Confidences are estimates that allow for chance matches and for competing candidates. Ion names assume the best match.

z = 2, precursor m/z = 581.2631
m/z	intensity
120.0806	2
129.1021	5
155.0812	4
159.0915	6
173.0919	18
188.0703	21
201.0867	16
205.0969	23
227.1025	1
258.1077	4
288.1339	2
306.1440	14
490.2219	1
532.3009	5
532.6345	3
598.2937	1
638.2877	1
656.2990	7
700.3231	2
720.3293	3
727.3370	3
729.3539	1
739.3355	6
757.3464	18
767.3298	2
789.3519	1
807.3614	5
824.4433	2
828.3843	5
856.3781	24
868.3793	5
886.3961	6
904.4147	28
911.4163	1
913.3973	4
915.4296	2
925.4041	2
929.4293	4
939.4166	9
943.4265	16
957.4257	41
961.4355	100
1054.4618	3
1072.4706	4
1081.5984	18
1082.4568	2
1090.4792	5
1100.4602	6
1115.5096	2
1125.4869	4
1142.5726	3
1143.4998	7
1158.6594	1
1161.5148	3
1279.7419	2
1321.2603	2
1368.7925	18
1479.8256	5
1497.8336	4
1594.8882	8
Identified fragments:
205.0969  y1 +W
306.1440  y2 +T
720.3293  y5 +REE
807.3614  y6 +S
904.4147  y7 +P
961.4355  y8 +G
1090.4792  y9 +E
201.0867  b2 +AE
258.1077  b3 +G
598.2937  b6 +PSR
727.3370  b7 +E
856.3781  b8 +E
957.4257  b9 +T
288.1339  y2-H2O
789.3519  y6-H2O
886.3961  y7-H2O
943.4265  y8-H2O
1072.4706  y9-H2O
939.4166  b9-H2O
173.0919  a2
828.3843  a8
929.4293  a9
1161.5148  precursor
155.0812  int. GP
700.3231  int. PSREET
159.0915  Imm-W
Best match: AEGPSREETW
Est. probability: 99%
Modifications: none | Chemical formula: C49H72N14O19 | Error: +1.6 ppm | Intensity explained: 66% | Bond coverage: 9 of 9 | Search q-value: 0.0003

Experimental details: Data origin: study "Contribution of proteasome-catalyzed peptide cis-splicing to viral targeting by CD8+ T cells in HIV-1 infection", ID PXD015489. organism=Homo sapiens. Cells lysed, HLA-I complexes immunoprecipitated with W6/32, peptides acid-eluted, RP-HPLC fractionated (odd/even pools without beta2-microglobulin), label-free LC-MS/MS on Orbitrap Fusion Lumos with de novo sequencing. Sample conditions: strain: C8166; material: T cell line cells; treatment: uninfected; extract: HLA class I-bound peptides (W6/32 immunoprecipitation). Data were acquired on peptides that had not been treated with a protease. Spectrometer: Orbitrap Fusion Lumos.